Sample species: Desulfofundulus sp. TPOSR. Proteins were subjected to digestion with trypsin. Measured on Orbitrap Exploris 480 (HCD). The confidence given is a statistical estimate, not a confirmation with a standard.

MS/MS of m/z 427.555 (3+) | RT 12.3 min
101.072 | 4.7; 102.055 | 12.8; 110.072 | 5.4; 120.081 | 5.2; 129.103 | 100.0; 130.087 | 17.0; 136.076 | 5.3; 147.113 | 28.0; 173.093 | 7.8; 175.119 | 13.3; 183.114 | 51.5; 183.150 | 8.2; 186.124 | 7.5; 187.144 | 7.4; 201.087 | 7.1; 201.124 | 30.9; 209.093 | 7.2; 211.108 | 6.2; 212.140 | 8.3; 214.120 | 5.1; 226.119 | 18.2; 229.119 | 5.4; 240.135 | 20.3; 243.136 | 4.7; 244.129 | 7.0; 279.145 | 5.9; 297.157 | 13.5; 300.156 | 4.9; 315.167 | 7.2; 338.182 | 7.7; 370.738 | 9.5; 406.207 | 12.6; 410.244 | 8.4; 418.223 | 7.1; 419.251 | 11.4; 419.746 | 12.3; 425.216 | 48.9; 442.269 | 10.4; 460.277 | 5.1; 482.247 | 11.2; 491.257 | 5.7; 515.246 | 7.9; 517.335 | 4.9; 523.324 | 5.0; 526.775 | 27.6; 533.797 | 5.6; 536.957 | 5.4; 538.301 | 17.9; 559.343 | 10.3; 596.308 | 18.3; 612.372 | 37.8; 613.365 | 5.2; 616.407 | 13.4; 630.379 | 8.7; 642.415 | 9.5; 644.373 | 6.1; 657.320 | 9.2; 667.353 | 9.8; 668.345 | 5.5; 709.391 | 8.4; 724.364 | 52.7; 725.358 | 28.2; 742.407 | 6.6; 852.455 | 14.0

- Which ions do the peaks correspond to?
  [(175.12, "y1+"), (338.18, "y2+"), (425.22, "y3+"), (538.30, "y4+"), (724.36, "y6+"), (852.46, "y7+"), (491.26, "y8++"), (526.78, "y9++"), (229.12, "b2+"), (300.16, "b3+"), (418.22, "y7-NH3++"), (482.25, "y8-H2O++"), (211.11, "b2-H2O+"), (596.31, "b6-H2O+"), (102.06, "a1+"), (201.12, "a2+"), (297.16, "EKG-H2O internal"), (315.17, "EKG internal"), (136.08, "Y immonium")]

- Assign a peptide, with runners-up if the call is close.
  1) EVAEKGEISYR (99%)

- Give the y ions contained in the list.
  y1, y2, y3, y4, y6, y7, y8 and y9.

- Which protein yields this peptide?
  precorrin-2 dehydrogenase (SAMN02745219_03065, A0A1M6L6T5, Desulfofundulus thermosubterraneus), residues 52 to 62.

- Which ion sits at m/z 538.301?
  The signal at m/z 538.301 corresponds to y4+, namely the last 4 residues (ISYR), charge 1+.

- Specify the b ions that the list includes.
  b2 and b3.